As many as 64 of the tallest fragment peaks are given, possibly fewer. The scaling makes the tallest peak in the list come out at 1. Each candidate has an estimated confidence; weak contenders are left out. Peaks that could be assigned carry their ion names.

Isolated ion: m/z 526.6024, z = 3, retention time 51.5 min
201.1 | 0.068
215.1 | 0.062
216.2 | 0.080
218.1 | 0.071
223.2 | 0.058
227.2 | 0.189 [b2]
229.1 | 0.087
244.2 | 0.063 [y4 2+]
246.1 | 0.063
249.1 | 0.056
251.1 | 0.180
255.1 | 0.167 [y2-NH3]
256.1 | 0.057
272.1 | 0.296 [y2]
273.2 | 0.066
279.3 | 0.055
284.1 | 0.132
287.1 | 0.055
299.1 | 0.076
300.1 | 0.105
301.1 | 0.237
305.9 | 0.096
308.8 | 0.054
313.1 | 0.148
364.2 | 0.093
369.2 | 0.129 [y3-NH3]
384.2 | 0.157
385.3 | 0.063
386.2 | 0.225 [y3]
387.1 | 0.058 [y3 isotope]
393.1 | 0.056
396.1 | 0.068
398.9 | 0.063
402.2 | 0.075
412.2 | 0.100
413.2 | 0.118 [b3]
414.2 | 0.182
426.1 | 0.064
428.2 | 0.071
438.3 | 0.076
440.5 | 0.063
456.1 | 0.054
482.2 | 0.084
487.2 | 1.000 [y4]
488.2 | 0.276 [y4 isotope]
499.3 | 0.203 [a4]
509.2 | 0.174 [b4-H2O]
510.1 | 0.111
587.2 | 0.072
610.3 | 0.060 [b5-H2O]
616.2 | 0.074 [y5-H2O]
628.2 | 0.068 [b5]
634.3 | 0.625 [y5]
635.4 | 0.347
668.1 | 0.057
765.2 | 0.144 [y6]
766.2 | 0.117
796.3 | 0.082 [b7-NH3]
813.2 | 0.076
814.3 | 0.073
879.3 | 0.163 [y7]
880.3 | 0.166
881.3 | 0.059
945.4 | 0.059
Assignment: LLWNTANMFTNPR, almost certain
Calculated monoisotopic mass: 1576.7820 Da | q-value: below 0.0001 | Organism: Bacillus subtilis | Observed mass: 1576.785 Da | Residues whose order the peaks leave open: N4-T5, P12-R13

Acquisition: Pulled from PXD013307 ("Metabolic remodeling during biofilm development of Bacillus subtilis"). The sample under study is from Bacillus subtilis subsp. subtilis NCIB 3610 = ATCC 6051 = DSM 10. Sample details: strain: NCIB 3610; material: pellicle biofilm cells; time: 28 h. Protease used: trypsin. Fragmentation: HCD. Fragment tolerance: 0.5 m/z.